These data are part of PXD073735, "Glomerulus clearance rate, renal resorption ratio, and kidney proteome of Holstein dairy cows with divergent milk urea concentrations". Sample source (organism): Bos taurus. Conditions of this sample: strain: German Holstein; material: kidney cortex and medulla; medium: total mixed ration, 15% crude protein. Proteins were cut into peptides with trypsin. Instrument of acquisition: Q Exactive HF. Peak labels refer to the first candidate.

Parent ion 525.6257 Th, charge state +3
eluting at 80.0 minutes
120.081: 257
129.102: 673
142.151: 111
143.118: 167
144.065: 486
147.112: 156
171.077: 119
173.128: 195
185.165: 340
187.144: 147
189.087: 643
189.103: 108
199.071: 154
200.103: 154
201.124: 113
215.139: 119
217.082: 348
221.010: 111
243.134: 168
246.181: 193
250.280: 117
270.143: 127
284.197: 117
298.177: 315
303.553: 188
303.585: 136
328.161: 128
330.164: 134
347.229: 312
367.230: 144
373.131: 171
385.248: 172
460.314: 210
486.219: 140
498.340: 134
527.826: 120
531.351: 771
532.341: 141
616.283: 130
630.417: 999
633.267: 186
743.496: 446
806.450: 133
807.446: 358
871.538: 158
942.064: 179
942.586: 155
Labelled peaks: 147.11 = y1+; 246.18 = y2+; 347.23 = y3+; 460.31 = y4+; 531.35 = y5+; 630.42 = y6+; 743.50 = y7+; 942.59 = y9+; 217.08 = b2+; 633.27 = b6+; 129.10 = y1-H2O+; 199.07 = b2-H2O+; 373.13 = b4-H2O+; 486.22 = b5-H2O+; 189.09 = a2+; 173.13 = SL-CO internal; 187.14 = LT-CO internal; 200.10 = AQ internal; 201.12 = SL internal; 215.14 = LT internal; 243.13 = LE internal; 284.20 = IVA internal; 330.16 = SLE internal
First choice: DTSSLEAQIVALTVK, 99%
Mods: none | Elemental formula: C68H119N17O25 | Mass error: -0.7 ppm | Bonds covered: 9 of 14 | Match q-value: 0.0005 | Protein match: Small ribosomal subunit protein uS15m (MRPS15, P82913) | Protein's organism: Bos taurus | Residues whose order the peaks leave open: D1-T2, S3-E6, A7-Q8